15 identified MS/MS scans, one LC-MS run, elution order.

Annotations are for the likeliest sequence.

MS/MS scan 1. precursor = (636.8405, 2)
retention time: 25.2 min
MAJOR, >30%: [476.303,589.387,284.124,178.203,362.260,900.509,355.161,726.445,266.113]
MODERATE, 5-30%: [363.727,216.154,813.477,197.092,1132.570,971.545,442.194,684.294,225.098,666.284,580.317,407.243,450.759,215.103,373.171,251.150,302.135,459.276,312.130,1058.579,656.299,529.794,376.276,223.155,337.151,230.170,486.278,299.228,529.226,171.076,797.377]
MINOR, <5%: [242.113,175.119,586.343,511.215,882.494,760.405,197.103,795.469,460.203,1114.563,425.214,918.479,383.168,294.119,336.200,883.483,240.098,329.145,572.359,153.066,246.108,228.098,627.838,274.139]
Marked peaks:
376.276,y1
589.387,y3
726.445,y4
813.477,y5
407.243,y5++
900.509,y6
450.759,y6++
971.545,y7
486.278,y7++
1058.579,y8
529.794,y8++
580.317,y9++
215.103,b2
302.135,b3
373.171,b4
460.203,b5
684.294,b7
572.359,y3-NH3
795.469,y5-H2O
882.494,y6-H2O
883.483,y6-NH3
197.092,b2-H2O
284.124,b3-H2O
355.161,b4-H2O
442.194,b5-H2O
529.226,b6-H2O
666.284,b7-H2O
274.139,a3
656.299,a7
627.838,p-H2O++
197.103,internal SH-CO
225.098,internal SH
228.098,internal SAS-H2O
246.108,internal SAS
294.119,internal SSH-H2O
312.130,internal SSH
383.168,internal ASSH
230.170,intact tag
Best candidate: [+42.0106]-ATSASSHVNK[+229.1629]
Conf.: 99%
Competing matches: none close
Molecular formula: C50[13C]4H90N15[15N]O19
Calculated monoisotopic mass: 1271.6673 Da
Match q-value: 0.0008

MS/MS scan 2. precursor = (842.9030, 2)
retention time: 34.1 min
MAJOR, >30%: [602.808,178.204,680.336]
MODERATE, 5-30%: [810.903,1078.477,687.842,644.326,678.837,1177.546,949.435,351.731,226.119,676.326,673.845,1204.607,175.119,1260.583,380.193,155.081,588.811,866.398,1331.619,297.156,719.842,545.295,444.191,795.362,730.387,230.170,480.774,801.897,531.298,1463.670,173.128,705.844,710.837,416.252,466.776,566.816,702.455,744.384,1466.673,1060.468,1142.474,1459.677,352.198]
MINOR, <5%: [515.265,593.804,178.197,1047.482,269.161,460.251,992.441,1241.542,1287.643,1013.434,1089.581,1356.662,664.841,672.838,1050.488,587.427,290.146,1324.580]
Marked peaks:
587.427,b1
702.455,b2
1089.581,b5
545.295,b5++
1204.607,b6
602.808,b6++
676.326,b7++
719.842,b8++
593.804,b6-H2O++
1287.643,b7-CH4SO
710.837,b8-H2O++
810.903,p-CH4SO++
230.170,intact tag
Best candidate: [+229.1629]-K[+229.1629]DEEEDM[+15.9949]SLD
Conf.: 98%
Competing matches: none close
Molecular formula: C63[13C]8H115N13[15N]2O29S
Calculated monoisotopic mass: 1683.7915 Da
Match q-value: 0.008

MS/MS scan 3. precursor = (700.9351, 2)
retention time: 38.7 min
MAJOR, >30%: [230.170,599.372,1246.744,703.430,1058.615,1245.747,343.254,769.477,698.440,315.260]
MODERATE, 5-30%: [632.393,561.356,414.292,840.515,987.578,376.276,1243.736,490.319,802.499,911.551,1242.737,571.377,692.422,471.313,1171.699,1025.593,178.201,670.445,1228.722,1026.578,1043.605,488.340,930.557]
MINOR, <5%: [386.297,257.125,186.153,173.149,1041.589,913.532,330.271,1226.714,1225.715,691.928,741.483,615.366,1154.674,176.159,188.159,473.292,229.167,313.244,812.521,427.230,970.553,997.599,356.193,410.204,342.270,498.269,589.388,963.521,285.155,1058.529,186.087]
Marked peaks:
376.276,y1
490.319,y2
561.356,y3
632.393,y4
703.430,y5
802.499,y6
930.557,y7
987.578,y8
1058.615,y9
343.254,b1
414.292,b2
471.313,b3
599.372,b4
698.440,b5
769.477,b6
840.515,b7
911.551,b8
1025.593,b9
473.292,y2-NH3
615.366,y4-NH3
913.532,y7-NH3
970.553,y8-NH3
1041.589,y9-NH3
315.260,a1
386.297,a2
571.377,a4
670.445,a5
741.483,a6
812.521,a7
997.599,a9
691.928,p-H2O++
692.422,p-NH3++
186.087,internal GQ
257.125,internal AGQ
285.155,internal GQV
356.193,internal AGQV
230.170,intact tag
Best candidate: [+229.1629]-IAGQVAAANK[+229.1629]
Conf.: 99%
Competing matches: none close
Molecular formula: C56[13C]8H111N15[15N]2O17
Calculated monoisotopic mass: 1399.8553 Da
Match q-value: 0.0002

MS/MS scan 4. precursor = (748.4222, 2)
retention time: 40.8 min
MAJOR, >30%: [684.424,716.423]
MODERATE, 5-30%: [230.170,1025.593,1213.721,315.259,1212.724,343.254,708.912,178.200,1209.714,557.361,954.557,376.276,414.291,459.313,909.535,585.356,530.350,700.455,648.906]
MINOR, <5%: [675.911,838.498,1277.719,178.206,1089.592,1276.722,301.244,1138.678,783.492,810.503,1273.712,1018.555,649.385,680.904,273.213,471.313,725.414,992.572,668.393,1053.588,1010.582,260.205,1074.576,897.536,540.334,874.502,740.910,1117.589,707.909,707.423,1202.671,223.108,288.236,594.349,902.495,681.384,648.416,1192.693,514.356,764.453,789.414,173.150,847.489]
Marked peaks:
376.276,y1
594.349,y3
764.453,y5
343.254,b1
414.291,b2
471.313,b3
585.356,b4
789.414,b6
902.495,b7
459.313,y2-CH4SO
530.350,y3-CH4SO
700.455,y5-CH4SO
847.489,y6-CH4SO
1018.555,y8-CH4SO
1089.592,y9-CH4SO
668.393,b5-CH4SO
725.414,b6-CH4SO
838.498,b7-CH4SO
909.535,b8-CH4SO
315.259,a1
557.361,a4
874.502,a7
716.423,p-CH4SO++
230.170,intact tag
Best candidate: [+229.1629]-IAGNM[+15.9949]GLAM[+15.9949]K[+229.1629]
Conf.: 90%
Competing matches: none close
Molecular formula: C58[13C]8H116N14[15N]2O18S2
Calculated monoisotopic mass: 1494.8304 Da
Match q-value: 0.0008

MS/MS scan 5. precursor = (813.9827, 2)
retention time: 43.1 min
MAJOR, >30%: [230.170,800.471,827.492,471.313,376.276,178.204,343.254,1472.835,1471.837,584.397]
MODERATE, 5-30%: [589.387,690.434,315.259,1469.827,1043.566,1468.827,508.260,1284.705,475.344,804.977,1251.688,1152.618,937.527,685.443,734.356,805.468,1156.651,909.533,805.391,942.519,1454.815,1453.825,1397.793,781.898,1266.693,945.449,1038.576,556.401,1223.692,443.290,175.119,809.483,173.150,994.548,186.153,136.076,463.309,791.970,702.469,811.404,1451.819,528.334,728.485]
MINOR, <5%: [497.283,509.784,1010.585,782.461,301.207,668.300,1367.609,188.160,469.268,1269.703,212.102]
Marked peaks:
376.276,y1
475.344,y2
589.387,y3
690.434,y4
827.492,y5
942.519,y6
1043.566,y7
1156.651,y8
1284.705,y9
343.254,b1
471.313,b2
584.397,b3
685.443,b4
800.471,b5
937.527,b6
469.268,b6++
1038.576,b7
1152.618,b8
1251.688,b9
809.483,y5-H2O
1266.693,y9-H2O
782.461,b5-H2O
315.259,a1
556.401,a3
909.533,a6
1010.585,a7
1223.692,a9
804.977,p-H2O++
805.468,p-NH3++
230.170,intact tag
Best candidate: [+229.1629]-IQLTDHTNVK[+229.1629]
Conf.: 99%
Competing matches: none close
Molecular formula: C66[13C]8H125N17[15N]2O21
Calculated monoisotopic mass: 1625.9507 Da
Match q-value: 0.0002

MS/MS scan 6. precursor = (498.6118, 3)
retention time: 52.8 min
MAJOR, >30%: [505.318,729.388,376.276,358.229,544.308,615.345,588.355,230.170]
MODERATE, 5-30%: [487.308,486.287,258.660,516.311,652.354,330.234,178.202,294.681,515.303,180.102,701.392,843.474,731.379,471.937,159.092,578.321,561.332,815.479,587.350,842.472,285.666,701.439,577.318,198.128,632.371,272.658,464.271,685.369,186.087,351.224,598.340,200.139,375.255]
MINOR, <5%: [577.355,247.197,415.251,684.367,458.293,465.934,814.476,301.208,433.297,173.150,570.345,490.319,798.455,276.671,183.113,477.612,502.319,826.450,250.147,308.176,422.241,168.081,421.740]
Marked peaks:
376.276,y1
505.318,y2
652.354,y3
358.229,b1
544.308,b2
615.345,b3
729.388,b4
842.472,b5
487.308,y2-H2O
588.355,y3-CH4SO
701.439,y4-CH4SO
815.479,y5-CH4SO
330.234,a1
516.311,a2
587.350,a3
701.392,a4
814.476,a5
186.087,internal AN
159.092,imm W
230.170,intact tag
Best candidate: [+229.1629]-QWANLM[+15.9949]EK[+229.1629]
Conf.: 99%
Competing matches: none close
Molecular formula: C61[13C]8H110N14[15N]2O18S
Calculated monoisotopic mass: 1492.8114 Da
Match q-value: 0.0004

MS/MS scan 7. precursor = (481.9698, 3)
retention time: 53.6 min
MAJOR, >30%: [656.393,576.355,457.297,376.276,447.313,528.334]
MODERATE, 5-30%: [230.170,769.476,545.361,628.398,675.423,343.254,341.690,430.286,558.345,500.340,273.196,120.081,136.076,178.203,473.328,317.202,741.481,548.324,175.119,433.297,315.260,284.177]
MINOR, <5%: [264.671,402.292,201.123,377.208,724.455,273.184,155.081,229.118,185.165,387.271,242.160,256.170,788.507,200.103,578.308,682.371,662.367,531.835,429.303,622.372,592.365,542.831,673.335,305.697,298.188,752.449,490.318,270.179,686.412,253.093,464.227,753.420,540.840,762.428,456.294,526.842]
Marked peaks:
376.276,y1
447.313,y2
576.355,y3
675.423,y4
788.507,y5
343.254,b1
457.297,b2
528.334,b3
656.393,b4
769.476,b5
430.286,y2-NH3
558.345,y3-H2O
752.449,b5-NH3
315.260,a1
429.303,a2
500.340,a3
628.398,a4
741.481,a5
200.103,internal AQ
201.123,internal VE-CO
229.118,internal VE
230.170,intact tag
Best candidate: [+229.1629]-INAQLVEAK[+229.1629]
Conf.: 99%
Competing matches: none close
Molecular formula: C59[13C]8H116N14[15N]2O18
Calculated monoisotopic mass: 1442.8863 Da
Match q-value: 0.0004

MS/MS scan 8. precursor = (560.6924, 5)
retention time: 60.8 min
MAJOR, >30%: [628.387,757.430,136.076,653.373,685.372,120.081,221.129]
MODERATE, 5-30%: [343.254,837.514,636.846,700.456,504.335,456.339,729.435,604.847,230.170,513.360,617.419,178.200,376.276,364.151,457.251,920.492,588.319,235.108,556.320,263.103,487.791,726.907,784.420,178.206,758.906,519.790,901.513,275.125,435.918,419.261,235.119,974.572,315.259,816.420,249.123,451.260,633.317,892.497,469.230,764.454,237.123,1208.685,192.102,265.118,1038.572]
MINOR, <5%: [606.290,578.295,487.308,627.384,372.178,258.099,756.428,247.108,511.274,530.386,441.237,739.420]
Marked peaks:
376.276,y1
504.335,y2
617.419,y3
764.454,y4
901.513,y5
451.260,y5++
1038.572,y6
519.790,y6++
588.319,y7++
636.846,y8++
685.372,y9++
457.251,y9+++
758.906,y10++
816.420,y11++
343.254,b1
456.339,b2
513.360,b3
628.387,b4
757.430,b5
920.492,b6
487.308,y2-NH3
700.456,y4-CH4SO
837.514,y5-CH4SO
419.261,y5-CH4SO++
974.572,y6-CH4SO
487.791,y6-CH4SO++
511.274,y6-NH3++
556.320,y7-CH4SO++
1208.685,y8-CH4SO
604.847,y8-CH4SO++
653.373,y9-CH4SO++
726.907,y10-CH4SO++
784.420,y11-CH4SO++
739.420,b5-H2O
315.259,a1
729.435,a5
892.497,a6
221.129,internal TF-CO
235.108,internal FD-CO
235.119,internal PH
237.123,internal YT-CO
247.108,internal YT-H2O
249.123,internal TF
263.103,internal FD
265.118,internal YT
275.125,internal HH
364.151,internal TFD
372.178,internal PHH
469.230,internal PPHH
606.290,internal PPHHH
120.081,imm F
136.076,imm Y
230.170,intact tag
Best candidate: [+229.1629]-LLGDEYTFDFPPHHHM[+15.9949]IQK[+229.1629]
Conf.: 99%
Competing matches: none close
Molecular formula: C124[13C]8H193N29[15N]2O34S
Calculated monoisotopic mass: 2798.4256 Da
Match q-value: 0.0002

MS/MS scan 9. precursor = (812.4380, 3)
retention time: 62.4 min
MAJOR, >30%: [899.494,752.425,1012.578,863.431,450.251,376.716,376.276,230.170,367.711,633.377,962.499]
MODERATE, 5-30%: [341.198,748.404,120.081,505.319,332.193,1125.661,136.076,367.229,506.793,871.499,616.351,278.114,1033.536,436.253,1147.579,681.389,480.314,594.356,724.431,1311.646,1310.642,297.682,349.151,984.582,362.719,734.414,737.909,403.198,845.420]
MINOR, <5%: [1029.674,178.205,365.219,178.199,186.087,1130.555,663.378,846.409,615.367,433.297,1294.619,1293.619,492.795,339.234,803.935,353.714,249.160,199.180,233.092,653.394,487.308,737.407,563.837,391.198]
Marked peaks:
376.276,y1
505.319,y2
633.377,y3
748.404,y4
863.431,y5
962.499,y6
1033.536,y7
1147.579,y8
1310.642,y9
367.229,b1
480.314,b2
594.356,b3
297.682,b3++
681.389,b4
341.198,b4++
752.425,b5
376.716,b5++
899.494,b6
450.251,b6++
1012.578,b7
506.793,b7++
1125.661,b8
737.407,b11++
487.308,y2-H2O
615.367,y3-H2O
616.351,y3-NH3
845.420,y5-H2O
846.409,y5-NH3
1130.555,y8-NH3
1293.619,y9-NH3
663.378,b4-H2O
332.193,b4-H2O++
734.414,b5-H2O
367.711,b5-H2O++
339.234,a1
653.394,a4
724.431,a5
871.499,a6
984.582,a7
186.087,internal NA
278.114,internal YN
349.151,internal YNA
391.198,internal IYN
120.081,imm F
136.076,imm Y
230.170,intact tag
1294.619,y9-NH3 M+1
1311.646,y9 M+1
Best candidate: [+229.1629]-HINSAFLIYNAVDDQEK[+229.1629]
Conf.: 99%
Competing matches: none close
Molecular formula: C104[13C]8H173N25[15N]2O33
Calculated monoisotopic mass: 2434.2898 Da
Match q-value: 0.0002

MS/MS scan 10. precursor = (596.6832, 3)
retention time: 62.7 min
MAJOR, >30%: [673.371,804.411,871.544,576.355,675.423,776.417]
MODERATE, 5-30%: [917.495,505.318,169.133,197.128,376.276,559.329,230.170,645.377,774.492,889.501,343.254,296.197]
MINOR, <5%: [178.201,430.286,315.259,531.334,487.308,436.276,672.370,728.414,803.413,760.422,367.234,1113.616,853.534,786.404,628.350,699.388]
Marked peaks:
376.276,y1
505.318,y2
576.355,y3
675.423,y4
774.492,y5
871.544,y6
436.276,y6++
343.254,b1
430.286,b2
559.329,b3
673.371,b4
804.411,b5
917.495,b6
1113.616,b8
487.308,y2-H2O
853.534,y6-H2O
786.404,b5-H2O
315.259,a1
531.334,a3
645.377,a4
776.417,a5
889.501,a6
169.133,internal PV-CO
197.128,internal PV
296.197,internal PVV
367.234,internal PVVA
230.170,intact tag
Best candidate: [+229.1629]-ISENMIPVVAEK[+229.1629]
Conf.: 99%
Competing matches: none close
Molecular formula: C74[13C]8H140N16[15N]2O23S
Calculated monoisotopic mass: 1787.0269 Da
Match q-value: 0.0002

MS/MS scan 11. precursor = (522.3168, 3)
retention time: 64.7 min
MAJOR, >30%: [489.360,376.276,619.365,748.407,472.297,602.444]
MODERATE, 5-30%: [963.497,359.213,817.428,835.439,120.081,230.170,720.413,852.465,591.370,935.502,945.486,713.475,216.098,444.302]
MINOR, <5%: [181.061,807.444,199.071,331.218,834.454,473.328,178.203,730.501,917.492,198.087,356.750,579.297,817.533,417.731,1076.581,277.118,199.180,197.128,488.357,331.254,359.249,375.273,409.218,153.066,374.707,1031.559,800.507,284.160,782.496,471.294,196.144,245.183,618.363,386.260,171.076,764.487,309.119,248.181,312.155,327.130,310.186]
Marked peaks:
376.276,y1
489.360,y2
245.183,y2++
602.444,y3
730.501,y4
817.533,y5
359.213,b1
472.297,b2
619.365,b3
748.407,b4
835.439,b5
963.497,b6
1076.581,b7
359.249,y1-NH3
713.475,y4-NH3
800.507,y5-NH3
817.428,b5-H2O
945.486,b6-H2O
331.218,a1
444.302,a2
591.370,a3
720.413,a4
807.444,a5
935.502,a6
198.087,internal SQ-H2O
216.098,internal SQ
277.118,internal FE
120.081,imm F
230.170,intact tag
Best candidate: [+229.1629]-ELFESQLLK[+229.1629]
Conf.: 99%
Competing matches: none close
Molecular formula: C67[13C]8H123N13[15N]2O20
Calculated monoisotopic mass: 1563.9278 Da
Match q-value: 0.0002

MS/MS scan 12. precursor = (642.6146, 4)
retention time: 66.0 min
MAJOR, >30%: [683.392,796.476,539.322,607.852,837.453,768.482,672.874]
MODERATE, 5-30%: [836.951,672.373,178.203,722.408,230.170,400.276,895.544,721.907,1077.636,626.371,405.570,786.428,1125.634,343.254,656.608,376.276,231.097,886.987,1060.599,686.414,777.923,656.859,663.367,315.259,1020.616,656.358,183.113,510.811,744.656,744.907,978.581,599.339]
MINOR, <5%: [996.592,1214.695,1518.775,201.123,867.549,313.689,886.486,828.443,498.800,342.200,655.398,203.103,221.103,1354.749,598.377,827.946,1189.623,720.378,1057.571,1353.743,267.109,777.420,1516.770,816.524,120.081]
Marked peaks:
376.276,y1
816.524,y5
1020.616,y7
510.811,y7++
1077.636,y8
539.322,y8++
1214.695,y9
607.852,y9++
405.570,y9+++
672.373,y10++
721.907,y11++
786.428,y12++
836.951,y13++
886.486,y14++
343.254,b1
400.276,b2
626.371,b4
683.392,b5
796.476,b6
895.544,b7
996.592,b8
1125.634,b9
1353.743,b11
686.414,y4-NH3
599.339,y9-NH3++
663.367,y10-H2O++
777.420,y12-H2O++
827.946,y13-H2O++
828.443,y13-NH3++
978.581,b8-H2O
315.259,a1
598.377,a4
655.398,a5
768.482,a6
867.549,a7
183.113,internal VT-H2O
201.123,internal VT
203.103,internal TE-CO
231.097,internal TE
267.109,internal EH
120.081,imm F
230.170,intact tag
672.874,y10++ M+1
722.408,y11++ M+1
837.453,y13++ M+1
886.987,y14++ M+1
1354.749,b11 M+1
Best candidate: [+229.1629]-IGPEGLVTEVEHGGFLGNRK[+229.1629]
Conf.: 99%
Competing matches: none close
Molecular formula: C109[13C]8H189N29[15N]2O33
Calculated monoisotopic mass: 2566.4273 Da
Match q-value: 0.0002

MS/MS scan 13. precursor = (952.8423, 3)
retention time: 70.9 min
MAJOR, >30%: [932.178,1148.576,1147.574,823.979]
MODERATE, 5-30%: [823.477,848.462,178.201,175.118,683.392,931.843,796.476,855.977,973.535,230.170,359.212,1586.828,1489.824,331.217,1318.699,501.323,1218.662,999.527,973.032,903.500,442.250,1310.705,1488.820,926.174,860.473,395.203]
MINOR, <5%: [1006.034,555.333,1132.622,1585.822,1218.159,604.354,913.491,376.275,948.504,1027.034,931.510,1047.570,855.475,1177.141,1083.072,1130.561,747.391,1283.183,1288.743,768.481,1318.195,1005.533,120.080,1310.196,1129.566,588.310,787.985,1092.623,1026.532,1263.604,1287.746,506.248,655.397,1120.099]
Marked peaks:
175.118,y1
588.310,y5
848.462,y7
1147.574,y10
1585.822,y14
359.212,b1
506.248,b2
747.391,b4
860.473,b5
855.475,b13++
1129.566,y10-H2O
442.250,b2-CH4SO
555.333,b3-CH4SO
683.392,b4-CH4SO
796.476,b5-CH4SO
331.217,a1
931.510,p-CH4SO+++
120.080,imm F
230.170,intact tag
1130.561,y10-H2O M+1
1148.576,y10 M+1
Best candidate: [+229.1629]-EM[+15.9949]IQLPGTRPILDPSDFLGLQDR
Conf.: 90%
Competing matches: none close
Molecular formula: C123[13C]4H207N32[15N]O39S
Calculated monoisotopic mass: 2855.5054 Da
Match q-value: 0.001

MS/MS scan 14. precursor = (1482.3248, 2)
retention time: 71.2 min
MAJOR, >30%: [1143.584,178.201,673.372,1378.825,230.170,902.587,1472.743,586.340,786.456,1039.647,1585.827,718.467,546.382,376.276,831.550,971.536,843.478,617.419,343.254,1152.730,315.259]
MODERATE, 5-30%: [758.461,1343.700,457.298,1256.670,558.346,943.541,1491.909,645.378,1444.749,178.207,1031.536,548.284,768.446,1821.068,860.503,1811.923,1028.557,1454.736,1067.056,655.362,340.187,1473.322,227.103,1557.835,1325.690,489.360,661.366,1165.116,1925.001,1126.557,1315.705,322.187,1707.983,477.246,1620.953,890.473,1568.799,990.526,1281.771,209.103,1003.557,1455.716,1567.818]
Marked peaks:
376.276,y1
489.360,y2
546.382,y3
617.419,y4
718.467,y5
831.550,y6
902.587,y7
1039.647,y8
1152.730,y9
1281.771,y10
1378.825,y11
1491.909,y12
1620.953,y13
1707.983,y14
1821.068,y15
343.254,b1
457.298,b2
586.340,b3
673.372,b4
786.456,b5
843.478,b6
971.536,b7
1028.557,b8
1143.584,b9
1256.670,b10
1343.700,b11
1472.743,b12
1585.827,b13
1811.923,b15
1925.001,b16
1031.536,b17++
1067.056,b18++
655.362,b4-H2O
768.446,b5-H2O
1126.557,b9-NH3
1325.690,b11-H2O
1454.736,b12-H2O
1455.716,b12-NH3
1567.818,b13-H2O
1568.799,b13-NH3
1165.116,b20-H2O++
315.259,a1
558.346,a3
645.378,a4
758.461,a5
943.541,a7
1315.705,a11
1444.749,a12
1557.835,a13
1473.322,p-H2O++
209.103,internal HA
227.103,internal PE
322.187,internal LHA
340.187,internal ELP
477.246,internal PELH
548.284,internal PELHA
661.366,internal PELHAL
230.170,intact tag
Best candidate: [+229.1629]-INESIGQGDLSELPELHALTAGLK[+229.1629]
Conf.: 99%
Competing matches: none close
Molecular formula: C125[13C]8H221N31[15N]2O42
Calculated monoisotopic mass: 2962.6381 Da
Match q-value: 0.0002

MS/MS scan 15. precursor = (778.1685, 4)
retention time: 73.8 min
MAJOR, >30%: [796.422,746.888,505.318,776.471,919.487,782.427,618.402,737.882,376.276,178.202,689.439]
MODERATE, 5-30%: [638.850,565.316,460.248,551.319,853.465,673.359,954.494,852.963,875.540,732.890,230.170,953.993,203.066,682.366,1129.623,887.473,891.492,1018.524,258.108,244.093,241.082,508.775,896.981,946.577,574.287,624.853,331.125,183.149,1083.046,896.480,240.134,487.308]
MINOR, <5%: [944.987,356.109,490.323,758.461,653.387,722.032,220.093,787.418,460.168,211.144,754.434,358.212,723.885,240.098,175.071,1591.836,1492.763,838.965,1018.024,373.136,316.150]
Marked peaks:
376.276,y1
505.318,y2
618.402,y3
689.439,y4
776.471,y5
875.540,y6
946.577,y7
490.323,b2
653.387,b3
782.427,b4
919.487,b5
460.248,b5++
508.775,b6++
1129.623,b7
565.316,b7++
638.850,b8++
682.366,b9++
1492.763,b10
746.888,b10++
1591.836,b11
796.422,b11++
852.963,b12++
896.480,b13++
953.993,b14++
1018.024,b15++
487.308,y2-H2O
758.461,y5-H2O
673.359,b9-H2O++
737.882,b10-H2O++
787.418,b11-H2O++
887.473,b13-H2O++
944.987,b14-H2O++
754.434,a4
891.492,a5
175.071,internal SD-CO
183.149,internal PI-CO
203.066,internal SD
211.144,internal PI
240.098,internal QE-H2O
244.093,internal DQ
258.108,internal QE
316.150,internal SEV
331.125,internal SDQ
358.212,internal PIF
373.136,internal DQE
460.168,internal SDQE
574.287,internal PIFSE
230.170,intact tag
853.465,b12++ M+1
896.981,b13++ M+1
954.494,b14++ M+1
Best candidate: [+229.1629]-LFYEHPIFSEVISDQEAVSALEK[+229.1629]
Conf.: 99%
Competing matches: none close
Molecular formula: C138[13C]8H223N29[15N]2O43
Calculated monoisotopic mass: 3108.6425 Da
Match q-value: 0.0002

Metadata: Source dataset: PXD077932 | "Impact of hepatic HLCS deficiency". Organism of origin: Mus musculus. Sample conditions: run type: fraction series; material: liver; genotype: Hlcs floxed; time: 24 h fasted; tmt mix: eGFP-injected control and iCre-injected Hlcs liver knockout; fraction: 7. For digestion, trypsin was used. Acquired on Orbitrap Fusion Lumos with HCD.